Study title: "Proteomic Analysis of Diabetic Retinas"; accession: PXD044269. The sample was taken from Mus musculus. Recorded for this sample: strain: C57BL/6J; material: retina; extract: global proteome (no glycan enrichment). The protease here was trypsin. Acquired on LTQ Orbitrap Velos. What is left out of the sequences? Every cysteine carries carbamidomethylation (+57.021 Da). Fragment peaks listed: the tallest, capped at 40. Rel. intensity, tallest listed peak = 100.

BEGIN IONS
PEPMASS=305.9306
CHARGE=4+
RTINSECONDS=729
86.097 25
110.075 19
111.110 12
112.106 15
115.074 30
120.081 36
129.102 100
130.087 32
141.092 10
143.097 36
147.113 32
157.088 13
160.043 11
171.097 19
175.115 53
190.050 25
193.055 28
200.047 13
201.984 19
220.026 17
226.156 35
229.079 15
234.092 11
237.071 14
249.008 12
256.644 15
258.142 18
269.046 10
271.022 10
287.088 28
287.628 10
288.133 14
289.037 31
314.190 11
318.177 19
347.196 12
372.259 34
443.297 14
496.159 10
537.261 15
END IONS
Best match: [Glu->pyro-Glu]-EEKPAVAAAPKK, 30%; alternatively other, 70%
Ion assignments:
m/z 129.102: y1-H2O+
m/z 130.087: y1-NH3+
m/z 147.113: y1+
m/z 372.259: y3+
m/z 443.297: y4+
m/z 537.261: b5+